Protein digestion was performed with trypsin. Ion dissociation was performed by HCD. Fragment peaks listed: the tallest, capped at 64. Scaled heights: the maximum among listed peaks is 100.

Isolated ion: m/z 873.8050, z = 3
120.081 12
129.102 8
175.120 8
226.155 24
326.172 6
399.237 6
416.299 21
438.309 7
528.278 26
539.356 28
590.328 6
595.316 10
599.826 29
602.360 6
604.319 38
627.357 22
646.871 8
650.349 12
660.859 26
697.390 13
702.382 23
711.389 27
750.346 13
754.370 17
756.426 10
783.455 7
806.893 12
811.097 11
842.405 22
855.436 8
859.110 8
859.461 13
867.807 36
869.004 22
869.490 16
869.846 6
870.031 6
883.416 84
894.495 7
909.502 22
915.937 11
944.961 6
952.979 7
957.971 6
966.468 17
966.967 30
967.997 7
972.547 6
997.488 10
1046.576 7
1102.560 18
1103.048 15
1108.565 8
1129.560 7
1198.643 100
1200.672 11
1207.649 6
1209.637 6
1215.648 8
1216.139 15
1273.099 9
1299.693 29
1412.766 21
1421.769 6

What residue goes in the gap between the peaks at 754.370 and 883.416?
Gap: 129.046 | Match: glutamate (E) | Residue mass: 129.043

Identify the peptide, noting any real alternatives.
- RLEEPEEPKVLTPEEQLADKLR - 0.99

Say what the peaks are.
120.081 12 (none)
129.102 8 (none)
175.120 8 (y1)
226.155 24 (internal PK)
326.172 6 (none)
399.237 6 (b3)
416.299 21 (y3)
438.309 7 (internal PKVL)
528.278 26 (b4)
539.356 28 (internal PKVLT)
590.328 6 (none)
595.316 10 (b10-18^2+)
599.826 29 (y10^2+)
602.360 6 (y5)
604.319 38 (b10^2+)
627.357 22 (none)
646.871 8 (none)
650.349 12 (y11^2+)
660.859 26 (b11^2+)
697.390 13 (none)
702.382 23 (b12-18^2+)
711.389 27 (b12^2+)
750.346 13 (none)
754.370 17 (b6)
756.426 10 (y13^2+)
783.455 7 (none)
806.893 12 (none)
811.097 11 (none)
842.405 22 (none)
855.436 8 (none)
859.110 8 (none)
859.461 13 (none)
867.807 36 (p-18^3+)
869.004 22 (y15^2+)
869.490 16 (none)
869.846 6 (none)
870.031 6 (none)
883.416 84 (b7)
894.495 7 (none)
909.502 22 (none)
915.937 11 (none)
944.961 6 (none)
952.979 7 (b16^2+)
957.971 6 (none)
966.468 17 (none)
966.967 30 (none)
967.997 7 (none)
972.547 6 (y8)
997.488 10 (none)
1046.576 7 (y18^2+)
1102.560 18 (b19^2+)
1103.048 15 (none)
1108.565 8 (b9)
1129.560 7 (none)
1198.643 100 (y10)
1200.672 11 (none)
1207.649 6 (none)
1209.637 6 (none)
1215.648 8 (none)
1216.139 15 (none)
1273.099 9 (none)
1299.693 29 (y11)
1412.766 21 (y12)
1421.769 6 (b12)